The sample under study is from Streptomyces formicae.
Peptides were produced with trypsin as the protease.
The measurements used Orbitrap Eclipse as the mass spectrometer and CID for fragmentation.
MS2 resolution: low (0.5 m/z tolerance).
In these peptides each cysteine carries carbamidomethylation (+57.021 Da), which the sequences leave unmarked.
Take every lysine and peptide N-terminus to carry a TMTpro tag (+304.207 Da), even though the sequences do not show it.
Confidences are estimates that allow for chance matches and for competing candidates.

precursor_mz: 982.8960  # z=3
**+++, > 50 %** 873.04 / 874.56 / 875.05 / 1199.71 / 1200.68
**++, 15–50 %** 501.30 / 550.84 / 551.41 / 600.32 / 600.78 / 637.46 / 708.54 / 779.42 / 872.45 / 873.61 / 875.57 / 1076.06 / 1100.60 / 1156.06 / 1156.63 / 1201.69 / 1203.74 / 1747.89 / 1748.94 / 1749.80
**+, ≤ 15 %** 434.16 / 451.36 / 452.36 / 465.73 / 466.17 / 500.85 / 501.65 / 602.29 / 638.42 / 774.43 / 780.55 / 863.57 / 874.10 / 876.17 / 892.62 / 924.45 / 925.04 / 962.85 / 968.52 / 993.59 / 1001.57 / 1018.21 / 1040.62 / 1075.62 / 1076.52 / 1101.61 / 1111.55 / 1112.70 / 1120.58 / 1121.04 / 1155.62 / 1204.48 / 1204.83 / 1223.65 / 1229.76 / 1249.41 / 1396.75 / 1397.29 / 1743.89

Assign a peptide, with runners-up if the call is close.
EPSGVVGAVVPWNFPLTLAAWK (almost certain, 99%)

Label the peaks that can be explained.
434.16	b1
451.36	y1
452.36	y1+i
465.73	b7^2
501.30	b8^2
550.84	b9^2
600.32	b3-H2O or b10^2
602.29	y8^2
637.46	y2
638.42	y2+i
708.54	y3
774.43	b5
779.42	y4
780.55	y4+i
863.57	b14-H2O^2
872.45	b14^2
874.56	y12^2 or y5-H2O
892.62	y5
924.45	y13^2
968.52	b16-H2O^2
993.59	y6
1001.57	b8
1075.62	b18-H2O^2
1100.60	b9
1101.61	b9+i
1120.58	b19^2
1155.62	b20^2
1199.71	b10
1200.68	b10+i
1203.74	y8
1743.89	b14
1747.89	y12
1748.94	y12+i

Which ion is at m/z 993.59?
m/z 993.59 is assigned as y6, that is, the last 6 residues (TLAAWK), charge 1+.